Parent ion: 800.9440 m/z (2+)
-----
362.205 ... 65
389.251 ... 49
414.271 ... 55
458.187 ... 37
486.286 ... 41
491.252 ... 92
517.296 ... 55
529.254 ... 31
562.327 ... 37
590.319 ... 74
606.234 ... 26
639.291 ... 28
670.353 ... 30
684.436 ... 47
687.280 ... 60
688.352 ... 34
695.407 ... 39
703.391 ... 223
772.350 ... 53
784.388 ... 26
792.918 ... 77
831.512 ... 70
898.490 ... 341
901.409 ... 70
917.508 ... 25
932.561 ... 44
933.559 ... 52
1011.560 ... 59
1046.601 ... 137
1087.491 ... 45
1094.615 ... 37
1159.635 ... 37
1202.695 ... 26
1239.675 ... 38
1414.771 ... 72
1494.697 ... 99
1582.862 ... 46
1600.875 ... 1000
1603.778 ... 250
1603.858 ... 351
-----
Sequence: FK[+86.0368]EVIPISDPELK
Confidence in the match: high
Modified residues: hydroxyisobutyrylation on K2
Molecular formula: C75H121N15O23
Monoisotopic mass: 1599.8760 Da
Bond coverage: 6 of 12
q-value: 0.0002
Source protein: Serine/threonine-protein phosphatase 4 regulatory subunit 3A (Ppp4r3a, Q6P2K6)
Residues: 246-258
Taxon: Mus musculus
Neutral mass: 1599.873 Da
Explained peaks:
y4: 486.29
y6 +SD: 688.35
y8 +PI: 898.49
y9 +I: 1011.56
y11 +EV: 1239.68
b2 +FK[+86.0368]: 362.21
b3 +E: 491.25
b4 +V: 590.32
b5 +I: 703.39
y6-H2O: 670.35
y7-NH3: 784.39
precursor: 1600.88
PISDPE internal: 639.29

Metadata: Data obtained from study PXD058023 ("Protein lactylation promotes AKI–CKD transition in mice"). Sample from Mus musculus. The sample: material: kidney. Proteolysis was carried out with trypsin. Data were collected on timsTOF Pro. Processing: isotope clusters collapsed and converted to charge 1; other peaks left as measured.